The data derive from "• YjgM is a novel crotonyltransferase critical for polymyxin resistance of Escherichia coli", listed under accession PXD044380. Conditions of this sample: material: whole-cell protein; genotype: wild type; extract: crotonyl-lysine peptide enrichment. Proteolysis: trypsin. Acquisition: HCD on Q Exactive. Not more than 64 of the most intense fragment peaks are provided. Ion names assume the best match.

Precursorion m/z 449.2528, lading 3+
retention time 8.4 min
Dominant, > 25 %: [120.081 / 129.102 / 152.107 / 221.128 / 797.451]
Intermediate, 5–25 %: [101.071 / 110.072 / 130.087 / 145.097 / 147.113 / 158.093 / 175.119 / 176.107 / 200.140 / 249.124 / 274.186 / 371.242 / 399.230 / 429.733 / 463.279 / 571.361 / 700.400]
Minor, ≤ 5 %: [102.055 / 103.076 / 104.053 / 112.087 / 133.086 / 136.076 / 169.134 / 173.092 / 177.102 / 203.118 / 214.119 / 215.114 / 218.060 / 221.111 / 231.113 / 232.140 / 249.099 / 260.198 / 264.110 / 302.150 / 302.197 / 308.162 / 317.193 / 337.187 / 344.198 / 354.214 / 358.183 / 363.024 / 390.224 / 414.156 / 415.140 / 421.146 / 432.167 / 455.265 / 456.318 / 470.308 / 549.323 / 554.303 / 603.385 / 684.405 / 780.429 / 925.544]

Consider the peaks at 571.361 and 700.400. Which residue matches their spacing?
The spacing comes out at 129.039. That corresponds to glutamate (E), residue mass 129.043.

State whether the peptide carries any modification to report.
Yes. Modification entry: crotonylation on K10.

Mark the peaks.
175.119 y1 +R
371.242 y2 +K[+68.0262]
470.308 y3 +V
571.361 y4 +T
700.400 y5 +E
797.451 y6 +P
399.230 y6²⁺
925.544 y7 +K
463.279 y7²⁺
549.323 y9²⁺ +TA
249.124 b2 +TF
158.093 y1-NH3
354.214 y2-NH3
780.429 y6-NH3
390.224 y6-H2O²⁺
231.113 b2-H2O
221.128 a2
145.097 internal TA-CO
173.092 internal TA
200.140 internal AK
102.055 Imm-E
112.087 Imm-R-NH3
120.081 Imm-F

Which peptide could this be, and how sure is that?
TFTAKPETVK[+68.0262]R (confidence 0.99)

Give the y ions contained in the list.
y1, y2, y3, y4, y5, y6, y7 and y9.